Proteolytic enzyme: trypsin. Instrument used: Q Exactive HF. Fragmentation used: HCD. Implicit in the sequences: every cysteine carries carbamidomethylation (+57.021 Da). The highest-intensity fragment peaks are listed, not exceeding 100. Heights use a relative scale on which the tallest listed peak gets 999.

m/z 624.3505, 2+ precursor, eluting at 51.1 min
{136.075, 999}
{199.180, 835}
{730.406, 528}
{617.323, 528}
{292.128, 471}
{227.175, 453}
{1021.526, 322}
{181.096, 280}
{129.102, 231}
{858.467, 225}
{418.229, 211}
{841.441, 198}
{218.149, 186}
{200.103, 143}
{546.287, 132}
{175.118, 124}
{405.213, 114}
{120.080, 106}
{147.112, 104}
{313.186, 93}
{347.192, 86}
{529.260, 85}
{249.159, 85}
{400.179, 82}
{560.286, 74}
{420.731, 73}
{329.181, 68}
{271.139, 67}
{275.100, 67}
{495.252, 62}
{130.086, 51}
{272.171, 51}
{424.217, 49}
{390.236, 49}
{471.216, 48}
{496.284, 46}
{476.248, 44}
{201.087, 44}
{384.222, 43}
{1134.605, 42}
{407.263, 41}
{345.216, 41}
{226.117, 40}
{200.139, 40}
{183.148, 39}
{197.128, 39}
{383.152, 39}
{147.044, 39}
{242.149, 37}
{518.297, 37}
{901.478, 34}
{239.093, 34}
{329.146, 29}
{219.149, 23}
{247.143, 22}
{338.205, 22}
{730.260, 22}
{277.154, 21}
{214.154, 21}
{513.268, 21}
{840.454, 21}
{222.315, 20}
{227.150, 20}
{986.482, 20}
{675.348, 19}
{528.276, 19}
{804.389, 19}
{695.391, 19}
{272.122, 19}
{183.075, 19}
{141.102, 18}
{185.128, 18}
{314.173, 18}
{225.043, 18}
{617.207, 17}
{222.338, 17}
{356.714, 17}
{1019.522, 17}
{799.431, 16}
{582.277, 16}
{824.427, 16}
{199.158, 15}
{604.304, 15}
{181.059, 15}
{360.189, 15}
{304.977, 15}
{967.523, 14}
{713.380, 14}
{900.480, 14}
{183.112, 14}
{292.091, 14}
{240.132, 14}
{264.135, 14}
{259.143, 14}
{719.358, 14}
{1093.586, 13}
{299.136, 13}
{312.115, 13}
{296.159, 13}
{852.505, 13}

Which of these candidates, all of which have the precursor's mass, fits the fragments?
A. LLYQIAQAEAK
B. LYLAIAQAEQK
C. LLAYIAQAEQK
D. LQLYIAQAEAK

Option: A; peptide: LLYQIAQAEAK. b and y ions matched: 13 for A, 5 for B, 4 for C and 10 for D.

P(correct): 0.99
Marked peaks: 136.075 Imm-Y, 199.180 a2, 730.406 y7, 617.323 y6, 292.128 internal YQ, 227.175 b2, 1021.526 y9, 129.102 y1-18, 858.467 y8, 418.229 y4, 841.441 y8-17, 218.149 y2, 200.103 internal AQ, 546.287 y5, 405.213 internal LYQ, 147.112 y1, 313.186 internal QIA, 347.192 y3, 529.260 y5-17, 249.159 internal LY-28, 400.179 internal AQAE, 420.731 y8-18^2, 329.181 y3-18, 271.139 internal AQA, 130.086 y1-17, 390.236 b3, 476.248 internal YQIA, 201.087 internal AE, 384.222 internal IAQA, 1134.605 y10, 200.139 y2-18, 242.149 internal QI, 518.297 b4, 329.146 internal QAE, 277.154 internal LY, 214.154 internal QI-28, 840.454 y8-18, 528.276 y5-18, 272.122 internal AEA, 183.075 internal AE-18, 185.128 internal IA, 713.380 y7-17, 264.135 internal YQ-28